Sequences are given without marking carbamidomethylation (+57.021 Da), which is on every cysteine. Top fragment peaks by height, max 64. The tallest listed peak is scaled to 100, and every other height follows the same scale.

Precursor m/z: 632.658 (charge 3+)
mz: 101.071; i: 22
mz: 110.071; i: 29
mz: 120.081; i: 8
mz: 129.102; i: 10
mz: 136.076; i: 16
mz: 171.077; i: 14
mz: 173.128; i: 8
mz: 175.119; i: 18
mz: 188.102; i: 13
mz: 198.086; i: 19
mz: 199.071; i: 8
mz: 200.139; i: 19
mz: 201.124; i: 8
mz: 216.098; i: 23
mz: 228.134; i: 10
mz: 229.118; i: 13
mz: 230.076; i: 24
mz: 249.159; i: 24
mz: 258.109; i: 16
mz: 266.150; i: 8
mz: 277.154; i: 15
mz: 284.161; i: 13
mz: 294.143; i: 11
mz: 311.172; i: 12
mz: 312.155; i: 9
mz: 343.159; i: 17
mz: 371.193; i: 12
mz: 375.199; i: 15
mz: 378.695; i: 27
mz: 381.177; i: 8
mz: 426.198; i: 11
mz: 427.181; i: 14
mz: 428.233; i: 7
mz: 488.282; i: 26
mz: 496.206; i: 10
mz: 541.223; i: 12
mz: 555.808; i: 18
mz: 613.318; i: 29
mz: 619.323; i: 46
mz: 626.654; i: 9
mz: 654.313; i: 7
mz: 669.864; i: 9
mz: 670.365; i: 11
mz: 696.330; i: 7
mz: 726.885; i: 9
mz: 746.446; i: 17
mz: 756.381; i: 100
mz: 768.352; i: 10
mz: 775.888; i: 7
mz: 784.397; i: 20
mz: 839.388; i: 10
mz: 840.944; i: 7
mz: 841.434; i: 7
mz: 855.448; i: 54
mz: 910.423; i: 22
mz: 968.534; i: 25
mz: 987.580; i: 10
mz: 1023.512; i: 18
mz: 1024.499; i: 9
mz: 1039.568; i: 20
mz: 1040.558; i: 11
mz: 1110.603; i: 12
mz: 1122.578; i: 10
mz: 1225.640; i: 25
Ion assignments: 175.119: y1 | 375.199: y3 | 188.102: y3²⁺ | 488.282: y4 | 619.323: y5 | 756.381: y6 | 378.695: y6²⁺ | 855.448: y7 | 428.233: y7²⁺ | 968.534: y8 | 1039.568: y9 | 1110.603: y10 | 555.808: y10²⁺ | 1225.640: y11 | 613.318: y11²⁺ | 669.864: y12²⁺ | 726.885: y13²⁺ | 784.397: y14²⁺ | 840.944: y15²⁺ | 216.098: b2 | 775.888: y14-NH3²⁺ | 198.086: b2-H2O | 199.071: b2-NH3 | 311.172: b3-H2O | 312.155: b3-NH3 | 426.198: b4-H2O | 427.181: b4-NH3 | 541.223: b5-NH3 | 654.313: b6-NH3 | 768.352: b7-H2O | 839.388: b8-H2O | 910.423: b9-H2O | 1023.512: b10-H2O | 1024.499: b10-NH3 | 1122.578: b11-H2O | 696.330: b13-NH3²⁺ | 101.071: a1 | 626.654: precursor-H2O³⁺ | 173.128: int SI-CO | 200.139: int NI-CO | 201.124: int SI | 228.134: int NI | 229.118: int ID | 230.076: int DN | 258.109: int DAA | 343.159: int IDN | 371.193: int IDAA | 110.071: immonium H | 670.365: y12²⁺ 13C
ID: QSIDNIDAALVHMLAER
Posterior probability: 99%
Modified residues: none
Molecular formula: C80H134N24O27S
Calculated monoisotopic mass: 1894.9571 Da
Explained intensity: 83%
Bonds covered: 14 of 16
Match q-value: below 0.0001
Measured neutral mass: 1894.952 Da

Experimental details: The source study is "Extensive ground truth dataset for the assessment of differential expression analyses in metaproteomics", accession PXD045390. Cleaved with trypsin. These are HCD spectra acquired on Orbitrap Exploris 480.